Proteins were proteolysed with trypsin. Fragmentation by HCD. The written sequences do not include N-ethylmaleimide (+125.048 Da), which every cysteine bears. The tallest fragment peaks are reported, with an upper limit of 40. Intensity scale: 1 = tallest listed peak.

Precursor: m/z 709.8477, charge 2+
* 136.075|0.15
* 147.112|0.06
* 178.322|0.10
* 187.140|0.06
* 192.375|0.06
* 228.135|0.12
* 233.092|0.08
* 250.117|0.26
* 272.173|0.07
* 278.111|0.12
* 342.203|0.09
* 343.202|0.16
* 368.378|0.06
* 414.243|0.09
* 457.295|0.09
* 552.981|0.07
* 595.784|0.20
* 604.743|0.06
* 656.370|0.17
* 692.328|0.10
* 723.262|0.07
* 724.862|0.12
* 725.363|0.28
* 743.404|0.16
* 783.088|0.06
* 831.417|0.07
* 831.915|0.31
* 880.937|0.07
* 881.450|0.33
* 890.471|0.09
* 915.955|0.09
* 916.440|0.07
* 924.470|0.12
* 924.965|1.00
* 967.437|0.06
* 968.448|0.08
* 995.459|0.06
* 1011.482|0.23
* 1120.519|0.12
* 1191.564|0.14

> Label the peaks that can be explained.
272.173 is y2, 656.370 is y6, 743.404 is y7, 890.471 is y8, 1120.519 is y10, 1191.564 is y11, 228.135 is b2

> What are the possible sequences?
LNADDFSPSSIPR (99%)